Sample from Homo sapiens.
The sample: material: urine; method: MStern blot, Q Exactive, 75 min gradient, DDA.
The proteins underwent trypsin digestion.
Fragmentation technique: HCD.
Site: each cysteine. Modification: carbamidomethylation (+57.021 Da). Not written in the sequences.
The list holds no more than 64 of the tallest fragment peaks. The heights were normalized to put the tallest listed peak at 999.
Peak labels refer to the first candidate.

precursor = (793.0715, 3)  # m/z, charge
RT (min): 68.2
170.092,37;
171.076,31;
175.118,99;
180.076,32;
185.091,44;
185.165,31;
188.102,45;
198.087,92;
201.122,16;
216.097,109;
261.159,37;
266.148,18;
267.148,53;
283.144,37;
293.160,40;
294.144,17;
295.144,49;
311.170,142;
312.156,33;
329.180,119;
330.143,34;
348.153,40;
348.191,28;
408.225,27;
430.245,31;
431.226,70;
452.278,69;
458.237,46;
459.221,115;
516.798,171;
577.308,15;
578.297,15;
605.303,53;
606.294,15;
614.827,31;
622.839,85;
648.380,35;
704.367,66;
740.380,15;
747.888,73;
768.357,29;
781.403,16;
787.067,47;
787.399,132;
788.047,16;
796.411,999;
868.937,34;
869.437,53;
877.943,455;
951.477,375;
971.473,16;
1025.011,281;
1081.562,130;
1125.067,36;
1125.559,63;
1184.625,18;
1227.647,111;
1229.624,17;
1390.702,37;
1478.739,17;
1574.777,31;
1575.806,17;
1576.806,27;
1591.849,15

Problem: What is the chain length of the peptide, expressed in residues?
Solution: The peptide is 20 residues long.

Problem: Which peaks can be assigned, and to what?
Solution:
mz,ion
175.118,y1 +R
648.380,y6
452.278,y8^2 +VR
516.798,y9^2 +E
622.839,y11^2 +PD
704.367,y12^2 +Y
747.888,y13^2 +S
796.411,y14^2 +P
877.943,y15^2 +Y
951.477,y16^2 +F
1025.011,y17^2 +F
1081.562,y18^2 +L
1125.067,y19^2 +S
216.097,b2 +QS
329.180,b3 +L
1227.647,y11-NH3
1390.702,y12-NH3
1574.777,y14-NH3
868.937,y15-H2O^2
869.437,y15-NH3^2
198.087,b2-H2O
311.170,b3-H2O
312.156,b3-NH3
458.237,b4-H2O
459.221,b4-NH3
605.303,b5-H2O
606.294,b5-NH3
188.102,a2
787.067,parent-H2O^3
787.399,parent-NH3^3
185.091,internal PS
201.122,internal SL
261.159,internal LF
267.148,internal FF-CO
295.144,internal FF
330.143,internal YPS-H2O
348.153,internal YPS
348.191,internal SLF
408.225,internal LFF
1125.559,y19^2 iso1

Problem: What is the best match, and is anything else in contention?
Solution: QSLFFYPSYPDEVRGVFAVR
How sure: secure, 99%

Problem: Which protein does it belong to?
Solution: Arylsulfatase A (ARSA, P15289), residues 371 to 390.

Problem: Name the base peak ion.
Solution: Peak m/z 796.411 -> y14^2: the last 14 residues (PSYPDEVRGVFAVR), charge 2+.

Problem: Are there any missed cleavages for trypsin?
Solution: 1 in total, after R14.